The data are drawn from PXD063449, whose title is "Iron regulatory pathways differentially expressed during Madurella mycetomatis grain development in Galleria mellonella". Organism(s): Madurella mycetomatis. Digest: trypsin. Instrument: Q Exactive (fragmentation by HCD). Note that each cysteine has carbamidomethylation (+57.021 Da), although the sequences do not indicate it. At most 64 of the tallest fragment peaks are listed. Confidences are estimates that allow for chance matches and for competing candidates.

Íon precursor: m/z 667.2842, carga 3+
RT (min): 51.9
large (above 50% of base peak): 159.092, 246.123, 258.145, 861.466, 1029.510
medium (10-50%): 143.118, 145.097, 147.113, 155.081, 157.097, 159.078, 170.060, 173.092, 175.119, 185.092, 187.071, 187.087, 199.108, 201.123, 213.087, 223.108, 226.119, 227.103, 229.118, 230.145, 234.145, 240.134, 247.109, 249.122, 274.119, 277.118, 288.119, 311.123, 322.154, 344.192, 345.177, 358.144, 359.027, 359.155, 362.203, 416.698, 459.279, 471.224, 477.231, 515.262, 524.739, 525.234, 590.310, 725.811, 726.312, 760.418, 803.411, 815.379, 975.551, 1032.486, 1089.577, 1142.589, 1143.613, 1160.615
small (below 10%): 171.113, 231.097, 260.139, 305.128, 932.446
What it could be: {"SWFETWDTDEEDQRR": "60%"}
Annotated peaks:
  159.09 imm(W)
  246.12 a2
  175.12 y1
  524.74 y8++
  274.12 b2
  459.28 y3
  726.31 y11++ isotope
  230.15 y3++
  416.70 y6++
  725.81 y11++